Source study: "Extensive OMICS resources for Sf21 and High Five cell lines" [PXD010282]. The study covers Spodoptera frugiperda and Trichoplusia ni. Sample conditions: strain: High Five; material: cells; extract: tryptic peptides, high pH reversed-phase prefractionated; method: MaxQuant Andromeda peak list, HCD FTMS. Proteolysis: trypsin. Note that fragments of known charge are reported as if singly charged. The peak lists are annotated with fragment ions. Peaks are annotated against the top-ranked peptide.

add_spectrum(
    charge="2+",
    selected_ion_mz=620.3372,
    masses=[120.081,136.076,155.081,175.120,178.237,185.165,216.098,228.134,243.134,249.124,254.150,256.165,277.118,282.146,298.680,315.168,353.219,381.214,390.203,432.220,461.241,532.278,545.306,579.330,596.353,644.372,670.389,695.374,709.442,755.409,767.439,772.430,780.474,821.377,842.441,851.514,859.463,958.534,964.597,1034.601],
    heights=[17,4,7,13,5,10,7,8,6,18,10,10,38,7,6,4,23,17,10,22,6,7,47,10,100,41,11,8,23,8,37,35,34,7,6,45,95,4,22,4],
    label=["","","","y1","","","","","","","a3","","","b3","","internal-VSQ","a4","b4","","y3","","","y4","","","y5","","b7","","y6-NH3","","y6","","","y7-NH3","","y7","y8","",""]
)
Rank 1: (-17.03)-QGIVSQVIQER - 99%
Elemental formula: C53H90N16O18 | Monoisotopic mass: 1238.6619 Da | Error: -1.7 ppm | Share of listed intensity explained: 43% | Bonds covered: 7 of 10 | Species: Trichoplusia ni | Observed mass: 1238.660 Da | Order taken from the database: Q1-I3, Q9-E10